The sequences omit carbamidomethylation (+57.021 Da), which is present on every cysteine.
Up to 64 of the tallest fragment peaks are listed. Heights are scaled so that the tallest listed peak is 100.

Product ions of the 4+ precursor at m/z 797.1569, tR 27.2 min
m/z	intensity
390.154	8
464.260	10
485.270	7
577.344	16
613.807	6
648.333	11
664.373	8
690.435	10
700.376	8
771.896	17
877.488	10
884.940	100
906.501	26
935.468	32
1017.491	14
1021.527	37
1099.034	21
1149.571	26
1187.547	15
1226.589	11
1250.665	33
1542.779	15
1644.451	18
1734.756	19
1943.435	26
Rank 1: AGVKEYKLTYYTPEYETKDTDILAAFR - very likely, 90%
Mods: none; Explained intensity: 60%; Bond coverage: 10 of 26; Precursor neutral mass: 3184.598 Da
Peaks accounted for: 884.940 [y15++]; 1021.527 [y9]; 1250.665 [y11]; 935.468 [y16++]; 906.501 [y8]; 771.896 [y13++]; 577.344 [y5]; 1542.779 [y13]; 648.333 [b6]; 464.260 [y4]; 485.270 [b5]

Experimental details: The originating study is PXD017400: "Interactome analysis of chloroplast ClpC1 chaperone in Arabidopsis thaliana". The sample was sourced from Arabidopsis thaliana. Recorded for this sample: material: rosette leaf, StrepTactin affinity eluate. For digestion, trypsin was used. Data acquired on Q Exactive.